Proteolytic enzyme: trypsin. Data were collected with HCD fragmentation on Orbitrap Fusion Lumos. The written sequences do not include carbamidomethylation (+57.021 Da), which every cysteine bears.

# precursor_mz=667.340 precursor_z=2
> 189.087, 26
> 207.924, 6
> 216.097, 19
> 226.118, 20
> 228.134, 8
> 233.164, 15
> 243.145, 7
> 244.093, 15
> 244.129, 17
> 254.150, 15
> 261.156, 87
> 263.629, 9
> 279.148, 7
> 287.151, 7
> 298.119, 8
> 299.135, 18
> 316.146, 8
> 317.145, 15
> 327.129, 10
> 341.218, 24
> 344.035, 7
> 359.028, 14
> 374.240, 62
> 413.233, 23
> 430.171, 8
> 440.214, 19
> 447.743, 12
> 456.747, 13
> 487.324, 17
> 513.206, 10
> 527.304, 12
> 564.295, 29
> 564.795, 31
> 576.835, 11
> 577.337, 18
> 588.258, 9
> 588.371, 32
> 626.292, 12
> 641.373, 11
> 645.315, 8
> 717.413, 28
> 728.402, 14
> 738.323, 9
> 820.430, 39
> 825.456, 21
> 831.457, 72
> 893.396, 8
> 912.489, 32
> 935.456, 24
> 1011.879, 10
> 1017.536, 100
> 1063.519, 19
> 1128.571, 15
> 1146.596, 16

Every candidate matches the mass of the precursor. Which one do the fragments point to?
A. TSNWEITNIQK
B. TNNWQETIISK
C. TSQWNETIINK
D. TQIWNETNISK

Chosen: C (TSQWNETIINK). b and y ions matched: 1 for A, 1 for B, 9 for C and 0 for D.

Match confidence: 99%
Assigned peaks: y2 at 261.156, y3 at 374.240, y4 at 487.324, y5 at 588.371, y6 at 717.413, y7 at 831.457, y8 at 1017.536, b2 at 189.087, b3 at 317.145, y2-H2O at 243.145, y2-NH3 at 244.129, y9-NH3 at 1128.571, y9-H2O(2+) at 564.295, b3-H2O at 299.135, internal-SQ at 216.097, internal-IN at 228.134, internal-NE at 244.093, internal-IIN at 341.218, internal-WNE at 430.171, y9-H2O(2+) 13C at 564.795